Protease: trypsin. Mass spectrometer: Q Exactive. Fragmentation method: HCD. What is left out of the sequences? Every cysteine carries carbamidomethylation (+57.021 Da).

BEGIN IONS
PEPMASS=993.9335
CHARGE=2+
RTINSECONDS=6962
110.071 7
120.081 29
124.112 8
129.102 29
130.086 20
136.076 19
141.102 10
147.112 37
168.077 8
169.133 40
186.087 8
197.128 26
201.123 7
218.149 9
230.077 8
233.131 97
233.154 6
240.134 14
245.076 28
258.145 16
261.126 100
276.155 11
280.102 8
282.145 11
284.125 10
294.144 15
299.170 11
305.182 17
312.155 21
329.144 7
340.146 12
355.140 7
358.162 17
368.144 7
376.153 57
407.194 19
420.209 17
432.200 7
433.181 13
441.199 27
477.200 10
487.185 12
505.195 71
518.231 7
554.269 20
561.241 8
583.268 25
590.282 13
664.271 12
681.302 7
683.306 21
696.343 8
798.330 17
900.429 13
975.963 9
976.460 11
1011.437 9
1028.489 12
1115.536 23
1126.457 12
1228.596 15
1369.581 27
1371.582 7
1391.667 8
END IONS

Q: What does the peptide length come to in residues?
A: 17 residues.

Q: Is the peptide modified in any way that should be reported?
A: Yes (oxidation on M1).

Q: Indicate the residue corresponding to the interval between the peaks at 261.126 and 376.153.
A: A gap of 115.027 fits aspartate (D), residue mass 115.027.

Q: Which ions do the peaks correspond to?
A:
  261.126 b2+
  233.131 a2+
  505.195 b4+
  376.153 b3+
  147.112 y1+
  129.102 y1-H2O+
  120.081 imm(F)
  245.076 internal DE
  441.199 b4-CH4SO+
  1369.581 y12+
  197.128 b2-CH4SO+
  312.155 b3-CH4SO+
  683.306 y5+
  130.086 y1-NH3+
  554.269 y4+
  407.194 y3+
  358.162 internal LDE
  798.330 y6+
  258.145 y2-H2O+
  487.185 b4-H2O+
  1126.457 y9+
  276.155 y2+
  477.200 a4+
  1011.437 y8+
  230.077 internal DN
  329.144 internal VDN

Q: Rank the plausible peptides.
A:
  M[+15.9949]LDEIGSVDNVDEFMEK [99%]

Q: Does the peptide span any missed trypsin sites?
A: None were missed.

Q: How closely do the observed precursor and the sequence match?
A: Calc. m/z 993.9372, error -3.7 ppm.

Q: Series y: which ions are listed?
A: y1, y2, y3, y4, y5, y6, y8, y9 and y12.

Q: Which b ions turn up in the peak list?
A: b2, b3 and b4.